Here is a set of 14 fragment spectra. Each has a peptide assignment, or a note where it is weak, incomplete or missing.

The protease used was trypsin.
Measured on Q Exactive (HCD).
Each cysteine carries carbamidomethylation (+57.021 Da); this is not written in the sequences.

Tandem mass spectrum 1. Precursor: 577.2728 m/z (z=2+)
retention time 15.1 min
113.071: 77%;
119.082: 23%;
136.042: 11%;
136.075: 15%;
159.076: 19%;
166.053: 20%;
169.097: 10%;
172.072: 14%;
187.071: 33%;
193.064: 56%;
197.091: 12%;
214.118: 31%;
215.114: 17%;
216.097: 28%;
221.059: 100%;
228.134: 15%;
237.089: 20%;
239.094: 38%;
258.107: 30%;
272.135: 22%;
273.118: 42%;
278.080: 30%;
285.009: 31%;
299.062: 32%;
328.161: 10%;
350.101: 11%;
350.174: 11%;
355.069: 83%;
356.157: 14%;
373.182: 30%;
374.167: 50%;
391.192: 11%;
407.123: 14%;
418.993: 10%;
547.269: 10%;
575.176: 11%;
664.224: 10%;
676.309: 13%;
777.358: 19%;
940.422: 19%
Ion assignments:
136.075  Y immonium
197.091  b2-NH3
214.118  b2
547.269  y5
676.309  y6
777.358  y7
940.422  y8
Proposed peptides:
1. VNYTEGDEVK, strong
Molecular formula: C49H76N12O20

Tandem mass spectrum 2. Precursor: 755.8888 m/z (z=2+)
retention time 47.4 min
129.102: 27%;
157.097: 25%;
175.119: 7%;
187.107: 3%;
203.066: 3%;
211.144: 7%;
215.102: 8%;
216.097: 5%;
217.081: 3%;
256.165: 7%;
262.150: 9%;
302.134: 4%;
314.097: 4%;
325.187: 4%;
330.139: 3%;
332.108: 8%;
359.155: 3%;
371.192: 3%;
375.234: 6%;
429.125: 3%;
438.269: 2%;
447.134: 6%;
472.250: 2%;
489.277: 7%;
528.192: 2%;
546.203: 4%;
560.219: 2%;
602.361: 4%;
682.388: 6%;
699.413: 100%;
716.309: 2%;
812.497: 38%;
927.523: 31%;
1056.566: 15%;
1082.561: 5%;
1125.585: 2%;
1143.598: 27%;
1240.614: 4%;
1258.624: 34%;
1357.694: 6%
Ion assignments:
175.119  y1
216.097  b2
330.139  b3
1082.561  y8
Proposed peptides:
1. SQNVYQFIDLQR, strong
Molecular formula: C67H103N19O21

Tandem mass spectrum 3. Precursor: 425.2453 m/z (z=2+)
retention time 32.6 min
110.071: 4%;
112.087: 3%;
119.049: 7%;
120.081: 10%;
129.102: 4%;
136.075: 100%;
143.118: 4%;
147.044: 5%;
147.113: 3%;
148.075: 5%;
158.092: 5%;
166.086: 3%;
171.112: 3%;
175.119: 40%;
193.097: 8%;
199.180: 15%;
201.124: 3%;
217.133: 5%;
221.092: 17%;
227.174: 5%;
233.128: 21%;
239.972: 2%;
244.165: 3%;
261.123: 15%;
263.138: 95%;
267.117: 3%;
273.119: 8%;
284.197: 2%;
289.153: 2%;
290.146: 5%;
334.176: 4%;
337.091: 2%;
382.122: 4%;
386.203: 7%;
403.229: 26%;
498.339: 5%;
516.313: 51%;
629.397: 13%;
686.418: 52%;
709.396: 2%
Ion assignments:
112.087  R-NH3 immonium
136.075  Y immonium
143.118  internal GI-CO
158.092  y1-NH3
171.112  internal GI
175.119  y1
193.097  a2
199.180  internal II-CO
221.092  b2
227.174  internal II
273.119  y2-NH3
284.197  internal GII
290.146  y2
334.176  b3
386.203  y3-NH3
403.229  y3
516.313  y4
629.397  y5
686.418  y6
Proposed peptides:
1. YGIILDR, very strong
Molecular formula: C39H64N10O11

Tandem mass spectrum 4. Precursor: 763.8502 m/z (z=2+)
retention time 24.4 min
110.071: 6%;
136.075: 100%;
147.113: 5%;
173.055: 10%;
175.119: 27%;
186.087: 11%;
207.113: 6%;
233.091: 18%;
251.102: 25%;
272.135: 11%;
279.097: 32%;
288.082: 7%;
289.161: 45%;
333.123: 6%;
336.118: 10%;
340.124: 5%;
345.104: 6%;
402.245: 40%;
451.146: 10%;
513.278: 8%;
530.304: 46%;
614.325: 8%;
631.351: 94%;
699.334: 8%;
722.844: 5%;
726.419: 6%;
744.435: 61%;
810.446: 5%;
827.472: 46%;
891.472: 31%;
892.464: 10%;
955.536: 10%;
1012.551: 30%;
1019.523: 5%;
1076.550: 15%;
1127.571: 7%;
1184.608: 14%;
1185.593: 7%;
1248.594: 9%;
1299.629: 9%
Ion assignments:
136.075  Y immonium
173.055  internal DG
175.119  y1
186.087  internal GQ
251.102  a2
272.135  y2-NH3
279.097  b2
288.082  internal DGD
289.161  y2
333.123  internal GQM(+15.99)
336.118  b3
345.104  internal DGDG
402.245  y3
451.146  b4
513.278  y4-NH3
530.304  y4
614.325  y5-NH3
631.351  y5
726.419  y6-H2O
744.435  y6
827.472  y7-CH4SO
891.472  y7
955.536  y8-CH4SO
1012.551  y9-CH4SO
1019.523  y8
1076.550  y9
1127.571  y10-CH4SO
1248.594  y11
1299.629  y12-CH4SO
Proposed peptides:
1. YDGDGQM(+15.99)LTQLNR, very strong
Molecular formula: C62H99N19O24S

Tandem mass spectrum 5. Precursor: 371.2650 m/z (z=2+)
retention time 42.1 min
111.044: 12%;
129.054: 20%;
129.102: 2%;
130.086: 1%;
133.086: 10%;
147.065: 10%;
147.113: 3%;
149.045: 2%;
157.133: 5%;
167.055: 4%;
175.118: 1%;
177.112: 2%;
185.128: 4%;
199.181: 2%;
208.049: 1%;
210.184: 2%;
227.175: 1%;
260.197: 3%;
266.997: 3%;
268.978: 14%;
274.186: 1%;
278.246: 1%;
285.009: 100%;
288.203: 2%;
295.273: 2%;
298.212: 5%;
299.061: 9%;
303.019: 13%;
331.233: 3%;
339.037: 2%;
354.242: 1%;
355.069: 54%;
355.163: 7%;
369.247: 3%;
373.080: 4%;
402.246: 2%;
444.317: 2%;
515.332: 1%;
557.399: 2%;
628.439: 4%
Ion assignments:
129.102  y1-H2O
130.086  y1-NH3
147.113  y1
157.133  a2
185.128  b2
260.197  y2
298.212  b3
331.233  y3
444.317  y4
557.399  y5
628.439  y6
Proposed peptides:
1. LALIALK, strong
Molecular formula: C36H68N8O8

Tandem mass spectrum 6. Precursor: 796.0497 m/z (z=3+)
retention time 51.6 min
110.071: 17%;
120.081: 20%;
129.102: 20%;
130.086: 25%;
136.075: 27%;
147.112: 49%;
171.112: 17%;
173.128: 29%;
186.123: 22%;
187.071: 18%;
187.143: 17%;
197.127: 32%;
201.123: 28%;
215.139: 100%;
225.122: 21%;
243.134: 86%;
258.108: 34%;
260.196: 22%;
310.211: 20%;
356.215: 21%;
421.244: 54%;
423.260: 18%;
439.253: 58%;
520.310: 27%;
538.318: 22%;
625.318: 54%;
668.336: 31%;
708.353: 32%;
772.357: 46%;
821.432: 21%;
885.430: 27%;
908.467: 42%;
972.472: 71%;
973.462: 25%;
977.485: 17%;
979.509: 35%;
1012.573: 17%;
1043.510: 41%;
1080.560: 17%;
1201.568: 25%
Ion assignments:
129.102  y1-H2O
130.086  y1-NH3
136.075  Y immonium
147.112  y1
171.112  internal VA
173.128  internal TV-CO
187.071  internal AD
201.123  internal TV
215.139  a2
225.122  b2-H2O
243.134  b2
258.108  internal AAD
260.196  y2
356.215  b3
423.260  y3
439.253  b4-H2O
538.318  b5-H2O
625.318  y5
708.353  y6-CH4SO
772.357  y6
885.430  y7
908.467  y8-CH4SO
972.472  y8
979.509  y9-CH4SO
1043.510  y9
1080.560  y10-CH4SO
1201.568  y11
Proposed peptides:
1. ELLTVAADAGDEGTASLM(+15.99)SDYIK, very strong
Molecular formula: C101H164N24O40S

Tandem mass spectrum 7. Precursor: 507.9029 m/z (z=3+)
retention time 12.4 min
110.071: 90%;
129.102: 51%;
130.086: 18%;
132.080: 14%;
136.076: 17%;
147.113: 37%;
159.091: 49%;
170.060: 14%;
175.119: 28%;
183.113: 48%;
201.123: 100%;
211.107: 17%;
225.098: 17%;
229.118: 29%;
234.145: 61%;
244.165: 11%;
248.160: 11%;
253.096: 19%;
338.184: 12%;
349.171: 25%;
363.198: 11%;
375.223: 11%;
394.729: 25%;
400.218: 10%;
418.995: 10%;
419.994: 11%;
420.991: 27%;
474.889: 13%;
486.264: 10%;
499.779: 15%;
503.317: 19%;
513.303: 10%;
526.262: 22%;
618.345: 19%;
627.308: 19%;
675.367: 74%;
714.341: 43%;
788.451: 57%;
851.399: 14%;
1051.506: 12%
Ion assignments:
110.071  H immonium
136.076  Y immonium
159.091  W immonium
175.119  y1
338.184  internal HSL
363.198  y3
526.262  y4
627.308  y5
714.341  y6
851.399  y7
1051.506  y9
Proposed peptides:
1. WM(+15.99)HSLHSTYTSR, very strong
Molecular formula: C66H96N20O20S

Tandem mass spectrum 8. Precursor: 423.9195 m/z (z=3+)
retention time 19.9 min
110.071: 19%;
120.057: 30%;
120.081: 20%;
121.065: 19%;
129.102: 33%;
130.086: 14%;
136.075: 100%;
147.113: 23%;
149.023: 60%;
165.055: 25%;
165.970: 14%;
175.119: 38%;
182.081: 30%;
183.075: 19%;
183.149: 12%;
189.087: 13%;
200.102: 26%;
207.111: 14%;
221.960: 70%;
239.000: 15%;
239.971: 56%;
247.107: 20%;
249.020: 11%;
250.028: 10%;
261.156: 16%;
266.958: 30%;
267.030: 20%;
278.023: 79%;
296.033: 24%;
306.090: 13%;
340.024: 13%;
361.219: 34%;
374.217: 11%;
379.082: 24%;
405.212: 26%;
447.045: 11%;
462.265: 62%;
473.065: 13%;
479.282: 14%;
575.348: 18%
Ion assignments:
110.071  H immonium
129.102  y1-H2O
130.086  y1-NH3
147.113  y1
183.075  b2-NH3
200.102  b2
261.156  y2
374.217  y6^2
479.282  y8^2
Proposed peptides:
1. AQLPLHHLVNK, strong
Molecular formula: C58H96N18O14

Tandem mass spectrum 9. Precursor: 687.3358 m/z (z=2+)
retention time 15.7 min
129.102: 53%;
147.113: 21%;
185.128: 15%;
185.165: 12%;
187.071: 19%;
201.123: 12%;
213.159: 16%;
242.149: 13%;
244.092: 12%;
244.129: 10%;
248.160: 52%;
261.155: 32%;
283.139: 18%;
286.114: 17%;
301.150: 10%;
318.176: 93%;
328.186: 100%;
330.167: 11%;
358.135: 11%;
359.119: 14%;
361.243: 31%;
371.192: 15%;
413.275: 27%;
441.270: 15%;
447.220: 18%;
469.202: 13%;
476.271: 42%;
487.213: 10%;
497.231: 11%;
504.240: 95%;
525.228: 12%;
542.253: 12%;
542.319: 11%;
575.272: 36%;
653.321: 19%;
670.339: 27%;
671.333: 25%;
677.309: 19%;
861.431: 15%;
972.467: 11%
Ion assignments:
129.102  y1-H2O
147.113  y1
201.123  y2-NH3
286.114  b3
677.309  y6
861.431  y8
972.467  y9-NH3
Proposed peptides:
1. NGNVQAITQDDAK, strong
Molecular formula: C55H92N18O23

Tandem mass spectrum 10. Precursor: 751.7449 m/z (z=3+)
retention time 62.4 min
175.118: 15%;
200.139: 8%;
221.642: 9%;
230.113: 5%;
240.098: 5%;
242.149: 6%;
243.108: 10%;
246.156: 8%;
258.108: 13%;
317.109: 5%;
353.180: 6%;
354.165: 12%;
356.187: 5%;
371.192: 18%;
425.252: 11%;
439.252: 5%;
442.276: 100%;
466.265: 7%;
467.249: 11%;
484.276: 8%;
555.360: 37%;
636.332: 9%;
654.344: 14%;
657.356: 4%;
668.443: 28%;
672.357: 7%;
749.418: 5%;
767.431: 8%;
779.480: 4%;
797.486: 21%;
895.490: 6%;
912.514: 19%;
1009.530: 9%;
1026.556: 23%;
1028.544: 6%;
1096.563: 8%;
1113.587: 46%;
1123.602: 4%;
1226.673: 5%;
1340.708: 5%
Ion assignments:
175.118  y1
221.642  y4^2
230.113  a2
240.098  b2-H2O
242.149  internal LQ
243.108  internal QN
246.156  y2
258.108  b2
317.109  internal SND
353.180  b3-H2O
354.165  b3-NH3
371.192  b3
425.252  y4-NH3
442.276  y4
466.265  b4-H2O
467.249  b4-NH3
484.276  b4
555.360  y5
654.344  b6-H2O
668.443  y6
672.357  b6
767.431  b7-H2O
779.480  y7-H2O
797.486  y7
895.490  b8-H2O
912.514  y8
1009.530  b9-H2O
1026.556  y9
1096.563  y10-NH3
1113.587  y10
1123.602  b10-NH3
1226.673  y11
1340.708  y12
Proposed peptides:
1. QELLSTLQNLSNDELLPVAR, very strong
Molecular formula: C97H165N27O34

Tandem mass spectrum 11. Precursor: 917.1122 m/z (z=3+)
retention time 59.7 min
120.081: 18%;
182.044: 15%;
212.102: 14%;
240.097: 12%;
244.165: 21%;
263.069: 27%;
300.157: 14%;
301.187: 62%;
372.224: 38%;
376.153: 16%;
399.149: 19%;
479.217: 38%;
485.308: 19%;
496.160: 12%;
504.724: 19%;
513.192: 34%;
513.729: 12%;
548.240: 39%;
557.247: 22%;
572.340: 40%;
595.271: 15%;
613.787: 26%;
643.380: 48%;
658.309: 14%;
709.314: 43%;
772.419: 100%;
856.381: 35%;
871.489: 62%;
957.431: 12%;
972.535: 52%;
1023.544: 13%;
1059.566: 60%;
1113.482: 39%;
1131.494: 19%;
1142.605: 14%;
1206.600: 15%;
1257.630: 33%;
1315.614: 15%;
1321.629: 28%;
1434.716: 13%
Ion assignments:
120.081  F immonium
212.102  b2
244.165  y2
263.069  internal DM(+15.99)
300.157  internal ALD
301.187  y3
372.224  y4
376.153  internal LDM(+15.99)
399.149  internal PGDE
485.308  y5
513.192  b5
572.340  y6
595.271  internal PGDEPV
643.380  y7
709.314  b7
772.419  y8
856.381  b8
871.489  y9
957.431  b9
972.535  y10
1059.566  y11
1113.482  b11-H2O
1131.494  b11
1142.605  y12-CH4SO
1206.600  y12
1257.630  y13-CH4SO
1315.614  b13
1321.629  y13
1434.716  y14
Proposed peptides:
1. NPGDEPVFTSSLALDM(+15.99)STVEASLAGPK, strong
Molecular formula: C118H189N29O44S

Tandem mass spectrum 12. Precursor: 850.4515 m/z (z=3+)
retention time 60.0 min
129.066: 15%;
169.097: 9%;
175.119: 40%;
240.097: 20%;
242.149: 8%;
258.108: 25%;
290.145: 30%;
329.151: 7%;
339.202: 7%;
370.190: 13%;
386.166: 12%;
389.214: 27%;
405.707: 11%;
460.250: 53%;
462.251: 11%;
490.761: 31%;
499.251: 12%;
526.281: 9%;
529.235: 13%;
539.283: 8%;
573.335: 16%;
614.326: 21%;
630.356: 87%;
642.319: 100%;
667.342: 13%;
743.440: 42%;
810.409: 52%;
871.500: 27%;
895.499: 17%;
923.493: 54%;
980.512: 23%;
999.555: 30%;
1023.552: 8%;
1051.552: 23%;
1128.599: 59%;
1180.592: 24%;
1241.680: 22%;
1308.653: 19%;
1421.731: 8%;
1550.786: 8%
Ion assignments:
129.066  internal GA
169.097  internal PA
175.119  y1
240.097  internal EQ-H2O
242.149  internal QI
258.108  internal EQ
290.145  y2
339.202  internal PAIG
370.190  b7^2
386.166  internal EQQ
389.214  y3
405.707  b8^2
460.250  y4
462.251  b9^2
490.761  b10^2
499.251  internal QIEQ
526.281  b11^2
529.235  b5
539.283  internal PAIGAE
573.335  y5
614.326  a6
630.356  y6
642.319  b6
743.440  y7
810.409  b8
871.500  y8
895.499  a9
923.493  b9
980.512  b10
999.555  y9
1023.552  a11
1051.552  b11
1128.599  y10
1180.592  b12
1241.680  y11
1308.653  b13
1421.731  b14
1550.786  b15
Proposed peptides:
1. RGDEALPAIGAEQIEQQLGLAVDR, weak
2. RGDEALPALGAEQIEQQLGLAVDR, weak

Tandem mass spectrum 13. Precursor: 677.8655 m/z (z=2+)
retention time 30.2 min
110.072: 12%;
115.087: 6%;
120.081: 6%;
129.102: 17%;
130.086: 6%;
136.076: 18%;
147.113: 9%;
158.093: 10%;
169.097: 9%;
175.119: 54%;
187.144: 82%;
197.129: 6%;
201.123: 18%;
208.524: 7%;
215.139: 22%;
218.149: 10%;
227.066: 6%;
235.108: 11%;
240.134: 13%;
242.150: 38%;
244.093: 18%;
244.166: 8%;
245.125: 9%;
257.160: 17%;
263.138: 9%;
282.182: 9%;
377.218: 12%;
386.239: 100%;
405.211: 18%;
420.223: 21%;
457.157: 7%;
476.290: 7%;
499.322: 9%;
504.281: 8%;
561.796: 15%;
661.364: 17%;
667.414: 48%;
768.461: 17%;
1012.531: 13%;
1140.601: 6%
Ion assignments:
129.102  y1-H2O
130.086  y1-NH3
147.113  y1
169.097  internal PA
187.144  a2
197.129  b2-H2O
201.123  y2-NH3
215.139  b2
218.149  y2
240.134  internal PAA
242.150  internal LQ
244.093  internal QD
282.182  internal PAL
386.239  y4
499.322  y5
561.796  y11-H2O^2
667.414  y7
768.461  y8
1012.531  y10
1140.601  y11
Proposed peptides:
1. TLQDETPALPAAK, very strong
Molecular formula: C59H99N15O21

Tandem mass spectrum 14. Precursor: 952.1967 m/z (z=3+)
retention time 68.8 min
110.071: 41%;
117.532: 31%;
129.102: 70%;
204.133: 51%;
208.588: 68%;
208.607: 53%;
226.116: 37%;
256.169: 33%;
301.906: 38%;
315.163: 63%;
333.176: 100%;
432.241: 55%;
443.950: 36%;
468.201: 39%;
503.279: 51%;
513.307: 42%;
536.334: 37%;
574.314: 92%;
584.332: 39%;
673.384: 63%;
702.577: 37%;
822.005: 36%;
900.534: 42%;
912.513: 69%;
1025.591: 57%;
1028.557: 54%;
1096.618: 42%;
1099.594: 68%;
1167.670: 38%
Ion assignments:
129.102  y1-H2O
204.133  y2
315.163  y3-H2O
333.176  y3
432.241  y4
503.279  y5
513.307  b10^2
574.314  y6
584.332  b12^2
673.384  y7
912.513  b9
1025.591  b10
1028.557  y10
1096.618  b11
1099.594  y11
1167.670  b12
Proposed peptides:
1. KLADSGLNIIAATSLTDAAQQVVAAVEGK, strong
Molecular formula: C123H212N34O43